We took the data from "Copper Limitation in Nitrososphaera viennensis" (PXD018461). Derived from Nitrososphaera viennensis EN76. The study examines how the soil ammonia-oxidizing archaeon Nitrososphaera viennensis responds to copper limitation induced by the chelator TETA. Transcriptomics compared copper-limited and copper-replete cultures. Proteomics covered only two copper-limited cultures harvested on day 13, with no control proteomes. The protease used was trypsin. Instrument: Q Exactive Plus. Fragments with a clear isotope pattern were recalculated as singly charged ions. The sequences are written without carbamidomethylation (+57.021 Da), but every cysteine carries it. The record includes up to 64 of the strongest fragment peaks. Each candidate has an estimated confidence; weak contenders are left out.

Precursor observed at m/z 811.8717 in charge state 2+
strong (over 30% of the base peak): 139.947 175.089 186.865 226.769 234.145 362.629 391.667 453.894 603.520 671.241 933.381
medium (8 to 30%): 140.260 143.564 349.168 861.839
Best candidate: AMESHDYVVLEDSK
Posterior probability: 90%
PTMs: none
Elemental formula: C69H107N17O26S
Monoisotopic mass: 1621.7294 Da
Precursor mass error: -0.3 ppm
Matched intensity: 49%
Cleavages seen: 4 of 13
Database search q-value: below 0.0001
From protein: Uncharacterized protein (NVIE_012360, A0A060HFU1)
Protein positions: 242-255
Organism: Nitrososphaera viennensis
Observed mass: 1621.729 Da
Residues whose order the peaks leave open: A1-D6, Y7-V8, V9-E11, S13-K14
Identified fragments: 234.15 = y2, 349.17 = y3, 671.24 = b6, 933.38 = b8, 175.09 = a2